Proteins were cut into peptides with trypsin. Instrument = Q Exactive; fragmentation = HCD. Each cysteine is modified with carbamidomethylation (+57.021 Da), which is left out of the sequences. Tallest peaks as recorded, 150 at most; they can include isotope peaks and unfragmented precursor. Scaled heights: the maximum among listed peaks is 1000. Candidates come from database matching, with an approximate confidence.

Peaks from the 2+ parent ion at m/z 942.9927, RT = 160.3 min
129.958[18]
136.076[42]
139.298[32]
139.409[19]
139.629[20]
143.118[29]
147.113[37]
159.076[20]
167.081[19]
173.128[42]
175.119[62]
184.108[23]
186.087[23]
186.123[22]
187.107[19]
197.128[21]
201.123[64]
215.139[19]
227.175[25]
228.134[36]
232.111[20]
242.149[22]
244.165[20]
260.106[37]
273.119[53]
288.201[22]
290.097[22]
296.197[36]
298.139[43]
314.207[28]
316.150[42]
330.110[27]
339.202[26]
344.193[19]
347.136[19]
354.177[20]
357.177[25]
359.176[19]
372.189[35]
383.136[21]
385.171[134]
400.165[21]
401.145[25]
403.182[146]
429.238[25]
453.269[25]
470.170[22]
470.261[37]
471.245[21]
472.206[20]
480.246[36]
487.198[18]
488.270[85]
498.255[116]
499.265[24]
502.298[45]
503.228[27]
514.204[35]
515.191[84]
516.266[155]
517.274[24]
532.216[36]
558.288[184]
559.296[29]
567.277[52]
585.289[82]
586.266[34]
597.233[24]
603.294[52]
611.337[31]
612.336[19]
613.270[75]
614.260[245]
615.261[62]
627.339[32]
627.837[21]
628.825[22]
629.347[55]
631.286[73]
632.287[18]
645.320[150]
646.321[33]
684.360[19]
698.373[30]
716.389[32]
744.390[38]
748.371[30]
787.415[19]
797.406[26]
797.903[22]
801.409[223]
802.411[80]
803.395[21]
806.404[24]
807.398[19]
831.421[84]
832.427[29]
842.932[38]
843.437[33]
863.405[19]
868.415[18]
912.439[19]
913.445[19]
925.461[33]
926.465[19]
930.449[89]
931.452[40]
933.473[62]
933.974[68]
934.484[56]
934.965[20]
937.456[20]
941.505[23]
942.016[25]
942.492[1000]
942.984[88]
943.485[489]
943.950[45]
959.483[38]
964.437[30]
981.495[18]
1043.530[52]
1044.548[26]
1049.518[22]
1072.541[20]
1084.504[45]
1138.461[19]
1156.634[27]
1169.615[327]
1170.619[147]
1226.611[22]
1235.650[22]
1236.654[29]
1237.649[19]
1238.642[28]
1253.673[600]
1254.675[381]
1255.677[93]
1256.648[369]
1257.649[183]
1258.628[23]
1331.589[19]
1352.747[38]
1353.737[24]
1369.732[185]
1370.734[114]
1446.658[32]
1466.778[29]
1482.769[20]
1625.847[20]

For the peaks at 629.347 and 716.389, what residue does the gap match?
The gap amounts to 87.042; the matching residue is serine (S) at residue mass 87.032.

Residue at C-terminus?
Lysine [K].

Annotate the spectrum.
y1 +K 147.113, y6 558.288, y7 +S 645.320, y8 +V 744.390, y9 +S 831.421, y10 +Q 959.483, y10^2 480.246, y12 +PL 1169.615, y13 +S 1256.648, y13^2 628.825, y14 +I 1369.732, b2 +IS 201.123, b3 +D 316.150, b4 +S 403.182, b5 +I 516.266, b6 +I 629.347, b7 +S 716.389, y13-18 1238.642, b3-18 298.139, b4-18 385.171, b5-18 498.255, b6-18 611.337, b7-18 698.373, a2 173.128, a5 488.270, GGA internal 186.087, SV internal 187.107, II internal 227.175, LQ internal 242.149, SDS internal 290.097, SII-18 internal 296.197, SII internal 314.207, PLQ internal 339.202, PLQSVS internal 612.336, b5 isotope 517.274, y6 isotope 559.296, y7 isotope 646.321, y9 isotope 832.427, y12 isotope 1170.619, y13 isotope 1257.649, y14 isotope 1370.734

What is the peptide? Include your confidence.
ISDSIISPLQSVSPGGAEK
Probability correct: 0.90

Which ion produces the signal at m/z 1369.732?
Ion y14 is the peak at m/z 1369.732: the last 14 residues (ISPLQSVSPGGAEK), charge 1+.

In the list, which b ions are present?
b2, b3, b4, b5, b6 and b7.

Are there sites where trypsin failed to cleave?
No site was missed.

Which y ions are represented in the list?
y1, y6, y7, y8, y9, y10, y12, y13 and y14.